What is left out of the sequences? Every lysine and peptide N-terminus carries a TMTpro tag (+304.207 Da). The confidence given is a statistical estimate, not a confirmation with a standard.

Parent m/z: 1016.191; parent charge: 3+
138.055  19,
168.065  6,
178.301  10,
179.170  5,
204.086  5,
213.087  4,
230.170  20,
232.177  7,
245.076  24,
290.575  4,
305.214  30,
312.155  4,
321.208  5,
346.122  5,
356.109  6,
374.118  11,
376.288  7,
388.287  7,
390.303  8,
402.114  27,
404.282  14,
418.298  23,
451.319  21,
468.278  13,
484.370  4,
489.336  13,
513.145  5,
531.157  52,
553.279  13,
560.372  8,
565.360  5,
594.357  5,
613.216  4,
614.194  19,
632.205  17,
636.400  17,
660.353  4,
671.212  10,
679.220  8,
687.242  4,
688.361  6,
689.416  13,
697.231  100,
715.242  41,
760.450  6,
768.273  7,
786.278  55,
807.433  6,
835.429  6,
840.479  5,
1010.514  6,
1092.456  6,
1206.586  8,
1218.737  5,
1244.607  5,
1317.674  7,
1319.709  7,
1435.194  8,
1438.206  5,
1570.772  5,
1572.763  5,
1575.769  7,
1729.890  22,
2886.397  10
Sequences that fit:
* LAAEAGNMTRPPTDASFNFDANK 0.90
Chemical formula: C120[13C]14H210N32[15N]4O42S
Calculated mass: 3045.5475 Da
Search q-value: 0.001
Protein match: Dystrobrevin beta (Dtnb, O70585)
Location: 412-434
Order not fixed by the main ion series: G6-R10, P11-D14, A15-D20
Ions assigned: {"tag ion": 305.214, "a1": 390.303, "b1": 418.298, "y1": 451.319, "b2": 489.336, "b3": 560.372, "y2": 565.360, "y3": 636.400, "b10++": 660.353, "b4": 689.416, "b5": 760.450, "precursor-NH3+++": 1010.514, "y9": 1317.674, "b10": 1319.709, "b14": 1729.890}

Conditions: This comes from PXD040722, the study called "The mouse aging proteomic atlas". Sample organism: Mus musculus. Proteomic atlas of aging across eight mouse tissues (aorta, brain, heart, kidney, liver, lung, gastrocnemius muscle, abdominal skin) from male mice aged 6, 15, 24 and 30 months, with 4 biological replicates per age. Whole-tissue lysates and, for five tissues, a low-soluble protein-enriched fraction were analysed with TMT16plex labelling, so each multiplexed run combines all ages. Conditions of this sample: strain: C57BL/6J; genotype: wild type; mixed in run: ages 6, 15, 24 and 30 months. Enzyme used for proteolysis: trypsin. The mass spectrometer used for acquisition was Orbitrap Fusion Lumos.